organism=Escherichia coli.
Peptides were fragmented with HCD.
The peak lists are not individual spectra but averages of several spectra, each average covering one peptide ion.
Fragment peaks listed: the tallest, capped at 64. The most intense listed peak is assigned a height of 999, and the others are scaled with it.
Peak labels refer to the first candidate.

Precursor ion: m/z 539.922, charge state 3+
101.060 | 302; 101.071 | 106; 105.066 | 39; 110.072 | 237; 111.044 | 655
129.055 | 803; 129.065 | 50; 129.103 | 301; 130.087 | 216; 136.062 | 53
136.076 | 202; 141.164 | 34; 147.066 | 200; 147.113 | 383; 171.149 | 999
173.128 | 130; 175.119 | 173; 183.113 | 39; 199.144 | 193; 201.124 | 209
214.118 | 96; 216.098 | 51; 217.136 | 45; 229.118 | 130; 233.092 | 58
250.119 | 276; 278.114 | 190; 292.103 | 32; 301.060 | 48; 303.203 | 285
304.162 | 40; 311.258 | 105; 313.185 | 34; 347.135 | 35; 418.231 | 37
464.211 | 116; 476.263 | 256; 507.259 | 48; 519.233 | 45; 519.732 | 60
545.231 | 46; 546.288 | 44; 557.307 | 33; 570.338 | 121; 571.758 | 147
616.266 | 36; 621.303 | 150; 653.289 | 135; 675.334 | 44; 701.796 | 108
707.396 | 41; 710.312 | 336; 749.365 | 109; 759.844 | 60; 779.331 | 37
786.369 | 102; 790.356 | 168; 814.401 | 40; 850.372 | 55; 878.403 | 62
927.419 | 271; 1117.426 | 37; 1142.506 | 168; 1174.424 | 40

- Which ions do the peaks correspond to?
  y1 +K 147.113
y3 +GV 303.203
y4 +D 418.231
y5 +Q 546.288
y6 +E 675.334
y7 +D 790.356
y8 +H 927.419
y8^2 464.211
y10 +SQ 1142.506
y10^2 571.758
y11^2 +Y 653.289
y12^2 +N 710.312
y13^2 +V 759.844
b2 +VV 199.144
b3 +N 313.185
y1-H2O 129.103
y1-NH3 130.087
y9-H2O^2 519.233
y9-NH3^2 519.732
y12-NH3^2 701.796
a2 171.149
int. VN 214.118
int. SQ 216.098
int. NY-CO 250.119
int. NY 278.114
Q immonium 101.071
H immonium 110.072
Y immonium 136.076

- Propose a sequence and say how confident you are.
  VVNYSQHDEQDGVK
Confidence in the match: high, 99%

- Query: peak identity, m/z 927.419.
  The peak at m/z 927.419 belongs to y8, i.e. the last 8 residues (HDEQDGVK), charge 1+.